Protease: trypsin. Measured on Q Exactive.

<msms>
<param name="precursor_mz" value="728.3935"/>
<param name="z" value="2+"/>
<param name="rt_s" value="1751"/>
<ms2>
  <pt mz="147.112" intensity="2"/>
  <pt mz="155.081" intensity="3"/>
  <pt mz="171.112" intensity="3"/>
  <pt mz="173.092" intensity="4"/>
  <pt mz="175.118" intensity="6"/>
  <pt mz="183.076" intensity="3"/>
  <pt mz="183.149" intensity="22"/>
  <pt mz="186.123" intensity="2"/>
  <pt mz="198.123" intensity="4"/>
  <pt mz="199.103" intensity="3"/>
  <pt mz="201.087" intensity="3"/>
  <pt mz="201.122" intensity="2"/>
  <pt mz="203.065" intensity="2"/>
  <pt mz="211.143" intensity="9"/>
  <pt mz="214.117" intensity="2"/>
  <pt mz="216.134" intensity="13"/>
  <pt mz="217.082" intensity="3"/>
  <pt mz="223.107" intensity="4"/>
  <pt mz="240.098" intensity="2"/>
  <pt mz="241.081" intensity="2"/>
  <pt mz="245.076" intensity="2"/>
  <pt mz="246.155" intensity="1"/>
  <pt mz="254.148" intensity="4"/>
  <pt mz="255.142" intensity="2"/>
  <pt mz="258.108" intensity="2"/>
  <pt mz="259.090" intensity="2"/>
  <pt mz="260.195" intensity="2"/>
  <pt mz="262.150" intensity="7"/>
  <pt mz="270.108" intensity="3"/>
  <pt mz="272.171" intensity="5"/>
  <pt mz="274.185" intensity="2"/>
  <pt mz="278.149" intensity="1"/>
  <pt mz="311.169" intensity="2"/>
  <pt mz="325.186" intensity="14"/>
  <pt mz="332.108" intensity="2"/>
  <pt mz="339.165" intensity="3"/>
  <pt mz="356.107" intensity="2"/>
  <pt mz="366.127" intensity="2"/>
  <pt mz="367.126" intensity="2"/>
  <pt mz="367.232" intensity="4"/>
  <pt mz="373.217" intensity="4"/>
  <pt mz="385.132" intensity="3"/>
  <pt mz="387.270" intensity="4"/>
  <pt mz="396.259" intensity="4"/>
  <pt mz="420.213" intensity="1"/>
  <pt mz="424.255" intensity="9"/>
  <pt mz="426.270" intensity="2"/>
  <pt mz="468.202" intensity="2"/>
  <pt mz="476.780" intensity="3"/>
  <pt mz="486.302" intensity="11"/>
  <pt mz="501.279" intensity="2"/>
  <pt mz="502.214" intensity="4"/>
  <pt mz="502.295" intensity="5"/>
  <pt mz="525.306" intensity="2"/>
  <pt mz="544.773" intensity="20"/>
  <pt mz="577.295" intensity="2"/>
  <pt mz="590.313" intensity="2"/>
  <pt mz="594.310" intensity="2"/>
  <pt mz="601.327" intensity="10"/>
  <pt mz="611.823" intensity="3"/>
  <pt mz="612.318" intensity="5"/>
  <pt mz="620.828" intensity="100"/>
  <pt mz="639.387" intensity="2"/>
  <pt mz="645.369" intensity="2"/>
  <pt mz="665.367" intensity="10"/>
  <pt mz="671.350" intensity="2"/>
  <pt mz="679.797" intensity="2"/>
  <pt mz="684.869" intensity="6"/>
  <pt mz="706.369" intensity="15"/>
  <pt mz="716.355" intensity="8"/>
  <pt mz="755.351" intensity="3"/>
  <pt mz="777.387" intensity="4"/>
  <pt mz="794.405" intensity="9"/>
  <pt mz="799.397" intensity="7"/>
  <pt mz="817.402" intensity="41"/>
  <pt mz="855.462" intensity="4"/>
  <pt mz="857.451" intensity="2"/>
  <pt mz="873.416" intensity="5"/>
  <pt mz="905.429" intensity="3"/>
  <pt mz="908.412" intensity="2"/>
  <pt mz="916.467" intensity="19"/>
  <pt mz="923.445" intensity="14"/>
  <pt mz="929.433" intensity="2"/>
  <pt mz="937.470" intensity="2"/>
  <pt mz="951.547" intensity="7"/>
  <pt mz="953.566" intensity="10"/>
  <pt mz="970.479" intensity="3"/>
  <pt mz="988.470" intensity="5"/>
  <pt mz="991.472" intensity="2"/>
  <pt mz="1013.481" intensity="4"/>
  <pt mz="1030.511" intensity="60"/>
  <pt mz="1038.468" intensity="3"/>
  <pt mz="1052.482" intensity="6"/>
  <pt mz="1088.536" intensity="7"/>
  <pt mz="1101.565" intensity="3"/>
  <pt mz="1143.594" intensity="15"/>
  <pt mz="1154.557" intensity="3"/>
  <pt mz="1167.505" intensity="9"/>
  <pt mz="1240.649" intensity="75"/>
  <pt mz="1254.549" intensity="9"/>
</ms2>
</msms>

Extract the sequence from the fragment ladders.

Precursor neutral mass is 1454.772 Da (m/z 728.3935, charge state 2+).

y ladder, read from the C-terminal end, beginning with water plus a proton (19.018):
y1 175.118: +156.100 = R
y2 272.171: +97.053 = P
y3 373.217: +101.046 = T
y4 486.302: +113.085 = L/I
y5 601.327: +115.025 = D
y6 716.355: +115.028 = D
y7 817.402: +101.047 = T
y8 916.467: +99.065 = V
y9 1030.511: +114.044 = N
y10 1143.594: +113.083 = L/I
y11 1240.649: +97.055 = P
Taking the last y ion from MH+ leaves 215.13 = possibly K + S (order not shown)

b series, N-terminal residue first, counted from a proton (1.007):
b2 216.134: +215.127 = possibly K + S (order not shown)
b4 426.270: +210.136 = possibly L/I + P (order not shown)
b(n) 970.479: +544.209 = residues left unassigned

Sequence with mass gaps: [215.127]PLNVTDDLTPR. Any L could be I.

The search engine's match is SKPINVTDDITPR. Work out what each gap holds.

SK accounts for the 215.127 gap (calc. 215.127).
Total: 1454.773 Da calculated, 1454.772 Da from the precursor.

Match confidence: 99%
Annotated peaks: y1+ 175.118, int PI-CO 183.149, int NV-CO 186.123, b2-H2O+ 198.123, int VT 201.122, int PI 211.143, int NV 214.117, b2+ 216.134, int TD 217.082, y2-NH3+ 255.142, y2+ 272.171, int PIN 325.186, int TDD 332.108, y3+ 373.217, int PINV 424.255, b4+ 426.270, y4+ 486.302, y5+ 601.327, y11-H2O++ 611.823, y11-NH3++ 612.318, y11++ 620.828, y12++ 684.869, y6+ 716.355, y7-H2O+ 799.397, y7+ 817.402, y8+ 916.467, b9+ 970.479, y9-NH3+ 1013.481, y9+ 1030.511, y10+ 1143.594, y11+ 1240.649